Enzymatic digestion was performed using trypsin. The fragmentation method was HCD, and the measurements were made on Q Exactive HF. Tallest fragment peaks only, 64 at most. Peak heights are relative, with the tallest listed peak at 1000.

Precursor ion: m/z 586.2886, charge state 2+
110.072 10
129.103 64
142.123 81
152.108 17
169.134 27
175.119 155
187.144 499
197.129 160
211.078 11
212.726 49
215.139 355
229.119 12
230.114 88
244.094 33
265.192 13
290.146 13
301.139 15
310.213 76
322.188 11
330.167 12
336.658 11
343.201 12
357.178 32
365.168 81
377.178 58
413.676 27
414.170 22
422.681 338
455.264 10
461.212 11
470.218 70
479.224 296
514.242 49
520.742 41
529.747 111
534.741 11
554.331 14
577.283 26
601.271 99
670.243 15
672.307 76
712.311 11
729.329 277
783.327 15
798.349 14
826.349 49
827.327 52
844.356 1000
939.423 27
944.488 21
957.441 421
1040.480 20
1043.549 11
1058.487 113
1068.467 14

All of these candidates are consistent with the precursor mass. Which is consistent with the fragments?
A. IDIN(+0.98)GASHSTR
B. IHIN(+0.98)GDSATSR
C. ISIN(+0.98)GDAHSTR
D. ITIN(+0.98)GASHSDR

Answer: D (ITIN(+0.98)GASHSDR). b and y ion matches: 6 for A, 4 for B, 4 for C and 17 for D.

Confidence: 99%
Peak annotations: 110.072 immonium H; 175.119 y(1); 187.144 a(2); 197.129 b(2)-H2O; 215.139 b(2); 229.119 IN(+0.98) internal; 244.094 N(+0.98)GA internal; 290.146 y(2); 301.139 y(5)²⁺; 310.213 b(3)-H2O; 330.167 TIN(+0.98) internal; 336.658 y(6)²⁺; 357.178 IN(+0.98)GA internal; 365.168 y(7)²⁺; 377.178 y(3); 413.676 y(8)-H2O²⁺; 414.170 y(8)-NH3²⁺; 422.681 y(8)²⁺; 470.218 y(9)-H2O²⁺; 479.224 y(9)²⁺; 514.242 y(4); 520.742 y(10)-H2O²⁺; 529.747 y(10)²⁺; 577.283 precursor-H2O²⁺; 601.271 y(5); 672.307 y(6); 729.329 y(7); 826.349 y(8)-H2O; 827.327 y(8)-NH3; 844.356 y(8); 939.423 y(9)-H2O; 957.441 y(9); 1040.480 y(10)-H2O; 1058.487 y(10)